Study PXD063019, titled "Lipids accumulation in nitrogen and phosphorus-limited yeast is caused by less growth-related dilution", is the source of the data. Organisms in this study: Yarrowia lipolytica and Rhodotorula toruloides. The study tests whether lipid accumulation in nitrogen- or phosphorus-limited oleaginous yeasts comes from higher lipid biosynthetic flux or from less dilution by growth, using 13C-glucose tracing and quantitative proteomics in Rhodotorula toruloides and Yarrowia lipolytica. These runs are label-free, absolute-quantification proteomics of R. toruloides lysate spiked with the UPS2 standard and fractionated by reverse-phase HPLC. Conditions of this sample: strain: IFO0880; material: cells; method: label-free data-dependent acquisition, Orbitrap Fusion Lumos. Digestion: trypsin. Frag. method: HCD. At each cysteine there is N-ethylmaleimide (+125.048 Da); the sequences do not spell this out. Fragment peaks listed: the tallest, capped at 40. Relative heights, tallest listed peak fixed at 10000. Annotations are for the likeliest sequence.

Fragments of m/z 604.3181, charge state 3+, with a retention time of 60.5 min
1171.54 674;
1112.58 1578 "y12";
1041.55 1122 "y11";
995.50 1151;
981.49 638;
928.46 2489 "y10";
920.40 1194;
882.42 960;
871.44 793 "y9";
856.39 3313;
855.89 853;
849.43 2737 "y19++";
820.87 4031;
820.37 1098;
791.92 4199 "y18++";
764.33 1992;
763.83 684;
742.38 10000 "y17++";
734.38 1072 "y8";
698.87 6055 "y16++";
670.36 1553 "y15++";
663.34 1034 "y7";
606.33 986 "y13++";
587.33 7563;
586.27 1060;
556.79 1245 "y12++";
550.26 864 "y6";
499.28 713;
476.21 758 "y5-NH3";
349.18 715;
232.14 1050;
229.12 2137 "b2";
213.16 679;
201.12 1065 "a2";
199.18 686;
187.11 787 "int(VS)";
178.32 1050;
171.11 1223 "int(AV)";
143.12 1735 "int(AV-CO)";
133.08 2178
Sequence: LN(+0.98)VSGGAVALGHALGSSGSR
Match probability: 0.99
Not ruled out: none in contention
Error: -0.5 ppm
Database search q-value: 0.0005
Observed mass: 1809.932 Da